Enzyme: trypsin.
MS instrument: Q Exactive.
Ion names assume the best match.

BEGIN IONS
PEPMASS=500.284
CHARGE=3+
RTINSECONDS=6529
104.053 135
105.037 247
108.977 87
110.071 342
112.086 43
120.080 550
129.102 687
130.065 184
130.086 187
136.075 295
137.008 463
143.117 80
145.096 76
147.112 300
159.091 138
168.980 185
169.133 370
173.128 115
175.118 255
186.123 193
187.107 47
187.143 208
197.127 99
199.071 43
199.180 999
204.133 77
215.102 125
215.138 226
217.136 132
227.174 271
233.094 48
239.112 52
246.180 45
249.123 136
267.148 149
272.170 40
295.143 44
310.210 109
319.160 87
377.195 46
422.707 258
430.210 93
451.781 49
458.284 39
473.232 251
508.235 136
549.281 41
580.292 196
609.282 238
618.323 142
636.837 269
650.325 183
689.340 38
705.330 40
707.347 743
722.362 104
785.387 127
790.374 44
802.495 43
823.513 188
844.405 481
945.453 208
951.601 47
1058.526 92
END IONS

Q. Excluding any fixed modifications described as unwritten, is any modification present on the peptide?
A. No reportable modification.

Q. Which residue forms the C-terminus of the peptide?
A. R, arginine.

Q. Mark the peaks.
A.
175.118 → y1 +R
549.281 → y5
650.325 → y6 +T
707.347 → y7 +G
844.405 → y8 +H
422.707 → y8²⁺
945.453 → y9 +T
473.232 → y9²⁺
580.292 → y11²⁺ +TL
636.837 → y12²⁺ +L
227.174 → b2 +LI
689.340 → y7-H2O
199.180 → a2
110.071 → H immonium
112.086 → R-NH3 immonium

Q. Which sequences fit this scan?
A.
#1 LILTLTHGTAVCTR, high

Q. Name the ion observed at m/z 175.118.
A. Assignment for m/z 175.118: y1, i.e. the last residue (R), charge 1+.

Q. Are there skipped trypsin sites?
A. None present.

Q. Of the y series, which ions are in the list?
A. y1, y5, y6, y7, y8, y9, y11 and y12.

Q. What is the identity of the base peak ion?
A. m/z 199.180 corresponds to a2, i.e. the first 2 residues (LI), charge 1+, minus CO.